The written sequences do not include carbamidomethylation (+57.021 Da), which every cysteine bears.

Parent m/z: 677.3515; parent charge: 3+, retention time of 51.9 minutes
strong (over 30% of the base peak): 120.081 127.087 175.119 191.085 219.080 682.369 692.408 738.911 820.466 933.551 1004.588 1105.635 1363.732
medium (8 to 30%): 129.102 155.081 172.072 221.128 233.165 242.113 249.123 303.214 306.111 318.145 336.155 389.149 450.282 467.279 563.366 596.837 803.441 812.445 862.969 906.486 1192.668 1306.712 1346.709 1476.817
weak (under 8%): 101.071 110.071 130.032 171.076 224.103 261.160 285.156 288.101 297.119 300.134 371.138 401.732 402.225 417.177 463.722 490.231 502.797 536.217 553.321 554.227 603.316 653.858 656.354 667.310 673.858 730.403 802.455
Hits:
- MSSTFIGNSTAIQELFKR	0.60
- M[Oxidation]ASTFIGNSTAIQELFKR	0.25
Labelled peaks, assuming the first: imm Q 101.071, imm F 120.081, int GN 172.072, y(1) 175.119, a(2) 191.085, b(2) 219.080, int TF-CO 221.128, int FI-CO 233.165, int TF 249.123, int FI 261.160, int IGN 285.156, b(3)-H2O 288.101, y(2) 303.214, b(3) 306.111, int STF-H2O 318.145, int STF 336.155, b(4)-H2O 389.149, y(6)-H2O 2+ 401.732, y(6)-NH3 2+ 402.225, y(3) 450.282, y(7) 2+ 467.279, y(8) 2+ 502.797, b(5)-H2O 536.217, y(9) 2+ 553.321, b(5) 554.227, y(4) 563.366, y(10) 2+ 596.837, y(11) 2+ 653.858, b(6) 667.310, y(12)-NH3 2+ 673.858, y(12) 2+ 682.369, y(5) 692.408, y(13)-NH3 2+ 730.403, y(13) 2+ 738.911, y(6)-H2O 802.455, y(6)-NH3 803.441, y(14) 2+ 812.445, y(6) 820.466, y(15) 2+ 862.969, y(16) 2+ 906.486, y(7) 933.551, y(8) 1004.588, y(9) 1105.635, y(10) 1192.668, y(11) 1306.712, y(12)-NH3 1346.709, y(12) 1363.732, y(13) 1476.817

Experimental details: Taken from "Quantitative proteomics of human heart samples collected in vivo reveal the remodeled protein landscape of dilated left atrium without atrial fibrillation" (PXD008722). The biological material was derived from Homo sapiens. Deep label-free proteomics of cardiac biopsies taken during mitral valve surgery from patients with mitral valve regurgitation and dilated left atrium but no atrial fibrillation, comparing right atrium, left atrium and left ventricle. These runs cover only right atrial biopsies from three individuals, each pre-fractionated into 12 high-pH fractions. Recorded for this sample: material: right atrium biopsy; clinical group: mitral valve regurgitation; fraction: 6. Protein digestion was performed with trypsin. Acquired on Q Exactive with HCD.